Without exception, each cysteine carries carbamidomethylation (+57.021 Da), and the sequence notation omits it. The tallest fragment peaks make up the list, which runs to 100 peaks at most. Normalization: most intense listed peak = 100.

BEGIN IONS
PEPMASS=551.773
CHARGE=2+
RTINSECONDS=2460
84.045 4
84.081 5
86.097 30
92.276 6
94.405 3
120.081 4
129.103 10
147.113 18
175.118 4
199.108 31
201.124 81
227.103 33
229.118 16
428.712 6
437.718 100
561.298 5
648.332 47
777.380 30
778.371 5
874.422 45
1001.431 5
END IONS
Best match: DLPESSNGGVK
Match confidence: almost certain, 99%
Monoisotopic mass: 1101.5302 Da; Bond coverage: 5 of 10; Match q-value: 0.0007; Protein match: V-type h-ATPase subunit (THAPSDRAFT_29117, B8C6R8); Residues: 165-175; Observed mass: 1101.531 Da; Order taken from the database: D1-L2, S6-V10
Annotation: 437.718: y9²⁺ | 201.124: a2 | 648.332: y7 | 874.422: y9 | 227.103: internal-PE | 199.108: internal-PE-CO | 86.097: imm. L/I | 777.380: y8 | 147.113: y1 | 229.118: b2 | 129.103: y1-H2O | 428.712: y9-H2O²⁺ | 84.081: imm. K-NH3 | 561.298: y6 | 84.045: imm. E-H2O

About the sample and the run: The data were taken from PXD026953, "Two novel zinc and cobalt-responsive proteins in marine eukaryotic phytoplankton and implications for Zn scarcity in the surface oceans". Digestion enzyme: trypsin. Tandem mass spectra were obtained on Q Exactive.